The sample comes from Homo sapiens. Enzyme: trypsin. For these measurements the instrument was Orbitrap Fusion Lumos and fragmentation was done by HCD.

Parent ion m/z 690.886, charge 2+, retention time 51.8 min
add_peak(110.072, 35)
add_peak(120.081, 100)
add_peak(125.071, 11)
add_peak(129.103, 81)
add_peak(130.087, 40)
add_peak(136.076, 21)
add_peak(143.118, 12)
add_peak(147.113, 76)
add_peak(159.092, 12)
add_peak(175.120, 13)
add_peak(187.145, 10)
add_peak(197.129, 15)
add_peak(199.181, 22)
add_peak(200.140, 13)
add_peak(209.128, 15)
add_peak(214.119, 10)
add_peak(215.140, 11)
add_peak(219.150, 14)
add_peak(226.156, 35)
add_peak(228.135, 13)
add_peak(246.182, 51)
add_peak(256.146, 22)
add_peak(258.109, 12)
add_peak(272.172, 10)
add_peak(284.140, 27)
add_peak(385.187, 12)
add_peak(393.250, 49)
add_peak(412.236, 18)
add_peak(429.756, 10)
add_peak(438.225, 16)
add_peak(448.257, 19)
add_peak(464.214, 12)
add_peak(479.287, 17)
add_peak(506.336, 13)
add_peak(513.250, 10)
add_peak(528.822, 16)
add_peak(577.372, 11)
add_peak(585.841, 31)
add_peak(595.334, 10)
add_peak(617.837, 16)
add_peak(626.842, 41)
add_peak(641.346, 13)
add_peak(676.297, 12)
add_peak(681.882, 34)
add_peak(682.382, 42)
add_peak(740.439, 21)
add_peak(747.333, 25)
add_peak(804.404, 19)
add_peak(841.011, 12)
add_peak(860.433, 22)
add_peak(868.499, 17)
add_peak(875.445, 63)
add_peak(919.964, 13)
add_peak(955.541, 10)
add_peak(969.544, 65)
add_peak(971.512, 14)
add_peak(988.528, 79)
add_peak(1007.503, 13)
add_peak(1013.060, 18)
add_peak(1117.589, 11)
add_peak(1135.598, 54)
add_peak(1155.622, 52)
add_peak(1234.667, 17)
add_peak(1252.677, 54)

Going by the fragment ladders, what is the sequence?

Precursor (2+) at m/z 690.886: neutral mass 1379.757 Da.

The y series is read from the C-terminus and starts from water plus a proton (19.018):
y1 147.113: +128.095 = K
y2 246.182: +99.069 = V
y3 393.250: +147.068 = F
y4 506.336: +113.086 = L/I
y5 577.372: +71.036 = A
y6 740.439: +163.067 = Y
y7 868.499: +128.060 = Q
y8 969.544: +101.045 = T
y9 1155.622: +186.078 = W
y10 1252.677: +97.055 = P
From the final y ion to the full peptide (MH+): 128.09 = K

From a start of one proton (1.007), the b ions read from the N-terminal end:
b2 226.156: +225.149 = a mass that would fit K + P
b3 412.236: +186.080 = W
b5 641.346: +229.110 = a mass that would fit Q + T
b6 804.404: +163.058 = Y
b7 875.445: +71.041 = A
b8 988.528: +113.083 = L/I
b9 1135.598: +147.070 = F
b10 1234.667: +99.069 = V
Last b ion to whole peptide (MH+, less water): 128.09 = K

With a calculated mass of 1379.760 Da, KPWTQYAIFVK is the matched peptide. The masses do not tell L from I, so that choice is not read from the ladders.

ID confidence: 99%
Peak assignments: 120.081: imm(F), 129.103: y1-H2O, 130.087: y1-NH3, 136.076: imm(Y), 147.113: y1, 159.092: imm(W), 209.128: b2-NH3, 226.156: b2, 246.182: y2, 256.146: internal PW-CO, 284.140: internal PW, 385.187: internal PWT, 393.250: y3, 412.236: b3, 438.225: b7++, 464.214: internal TQYA, 506.336: y4, 513.250: internal PWTQ, 577.372: y5, 617.837: b10++, 626.842: y10++, 641.346: b5, 681.882: p-H2O++, 682.382: p-NH3++, 740.439: y6, 804.404: b6, 868.499: y7, 875.445: b7, 969.544: y8, 988.528: b8, 1117.589: b9-H2O, 1135.598: b9, 1155.622: y9, 1234.667: b10, 1252.677: y10